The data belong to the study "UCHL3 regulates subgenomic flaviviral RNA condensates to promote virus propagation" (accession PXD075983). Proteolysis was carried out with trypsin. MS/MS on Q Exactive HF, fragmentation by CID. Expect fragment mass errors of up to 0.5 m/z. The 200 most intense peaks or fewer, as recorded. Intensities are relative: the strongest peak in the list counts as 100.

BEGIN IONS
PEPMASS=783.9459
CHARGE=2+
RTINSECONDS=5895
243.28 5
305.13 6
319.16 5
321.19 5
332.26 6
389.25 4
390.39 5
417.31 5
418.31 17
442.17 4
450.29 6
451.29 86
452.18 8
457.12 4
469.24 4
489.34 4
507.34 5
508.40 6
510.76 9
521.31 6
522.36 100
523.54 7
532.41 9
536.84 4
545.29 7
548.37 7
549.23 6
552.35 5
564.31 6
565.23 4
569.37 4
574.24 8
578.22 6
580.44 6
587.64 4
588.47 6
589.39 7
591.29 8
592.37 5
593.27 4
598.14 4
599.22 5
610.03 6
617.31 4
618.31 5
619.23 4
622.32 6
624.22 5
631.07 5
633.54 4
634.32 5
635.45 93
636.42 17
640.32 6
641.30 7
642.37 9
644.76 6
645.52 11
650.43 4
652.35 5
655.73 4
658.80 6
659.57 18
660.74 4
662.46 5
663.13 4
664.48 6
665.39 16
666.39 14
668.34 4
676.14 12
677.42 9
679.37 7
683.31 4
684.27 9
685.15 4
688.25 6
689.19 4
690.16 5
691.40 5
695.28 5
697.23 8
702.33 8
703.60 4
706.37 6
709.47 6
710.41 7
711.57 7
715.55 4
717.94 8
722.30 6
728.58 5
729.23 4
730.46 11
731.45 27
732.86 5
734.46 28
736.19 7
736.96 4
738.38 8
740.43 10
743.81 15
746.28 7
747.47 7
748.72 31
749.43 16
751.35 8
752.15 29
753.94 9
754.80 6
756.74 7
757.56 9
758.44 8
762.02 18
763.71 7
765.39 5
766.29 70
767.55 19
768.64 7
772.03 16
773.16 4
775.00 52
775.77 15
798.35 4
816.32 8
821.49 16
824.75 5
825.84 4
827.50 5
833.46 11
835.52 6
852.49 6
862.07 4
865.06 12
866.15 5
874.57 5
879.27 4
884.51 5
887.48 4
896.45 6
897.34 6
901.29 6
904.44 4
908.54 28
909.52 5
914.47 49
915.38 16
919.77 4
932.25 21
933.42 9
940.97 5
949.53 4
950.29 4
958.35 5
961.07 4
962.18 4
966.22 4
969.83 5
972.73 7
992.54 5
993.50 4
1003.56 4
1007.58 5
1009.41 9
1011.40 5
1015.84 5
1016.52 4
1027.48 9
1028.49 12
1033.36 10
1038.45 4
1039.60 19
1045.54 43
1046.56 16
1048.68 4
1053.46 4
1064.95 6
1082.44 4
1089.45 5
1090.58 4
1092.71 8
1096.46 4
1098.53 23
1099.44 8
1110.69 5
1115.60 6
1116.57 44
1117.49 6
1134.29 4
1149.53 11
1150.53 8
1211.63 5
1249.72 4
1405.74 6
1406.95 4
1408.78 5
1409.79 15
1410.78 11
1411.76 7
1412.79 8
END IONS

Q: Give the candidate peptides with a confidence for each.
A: NQLTAMSSVLAK[+304.2071]
Conf.: high, 99%

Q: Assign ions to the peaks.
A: 451.29 y1, 452.18 y1 iso1, 522.36 y2, 523.54 y2 iso1, 635.45 y3, 636.42 y3 iso1, 641.30 b6-H2O, 642.37 b6-NH3, 734.46 y4, 746.28 b7, 775.00 precursor-H2O 2+, 816.32 b8-NH3, 821.49 y5, 833.46 b8, 908.54 y6, 909.52 y6 iso1, 914.47 b9-H2O, 1027.48 b10-H2O, 1028.49 b10-NH3, 1039.60 y7, 1045.54 b10, 1046.56 b10 iso1, 1098.53 b11-H2O, 1099.44 b11-H2O iso1, 1110.69 y8, 1116.57 b11, 1117.49 b11 iso1

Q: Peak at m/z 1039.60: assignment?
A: At m/z 1039.60: y7, corresponding to the last 7 residues (MSSVLAK), charge 1+.

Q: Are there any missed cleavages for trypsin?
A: Zero missed sites.